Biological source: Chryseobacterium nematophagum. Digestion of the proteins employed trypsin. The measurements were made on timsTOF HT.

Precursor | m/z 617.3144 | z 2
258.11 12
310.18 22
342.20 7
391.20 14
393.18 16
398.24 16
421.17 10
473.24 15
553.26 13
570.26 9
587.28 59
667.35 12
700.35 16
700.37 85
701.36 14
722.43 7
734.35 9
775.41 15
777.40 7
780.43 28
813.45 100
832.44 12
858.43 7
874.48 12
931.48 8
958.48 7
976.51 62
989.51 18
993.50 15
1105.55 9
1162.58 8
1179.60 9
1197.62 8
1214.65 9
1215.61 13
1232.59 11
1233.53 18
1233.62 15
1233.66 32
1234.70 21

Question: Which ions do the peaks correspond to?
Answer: {"310.18": "y2 +YK", "473.24": "y3 +Y", "587.28": "y4 +N", "700.37": "y5 +I", "813.45": "y6 +I", "976.51": "y7 +Y", "1105.55": "y8 +E", "1162.58": "y9 +G", "258.11": "b3 +AGE", "421.17": "b4 +Y", "570.26": "y4-NH3", "393.18": "a4", "1233.62": "p"}

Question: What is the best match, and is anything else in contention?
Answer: AGEYIINYYK 0.99

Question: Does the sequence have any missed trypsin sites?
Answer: It has none.

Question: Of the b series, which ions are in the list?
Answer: b3 and b4.

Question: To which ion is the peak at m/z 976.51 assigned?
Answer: m/z 976.51 is labelled y7, which refers to the last 7 residues (YIINYYK), charge 1+.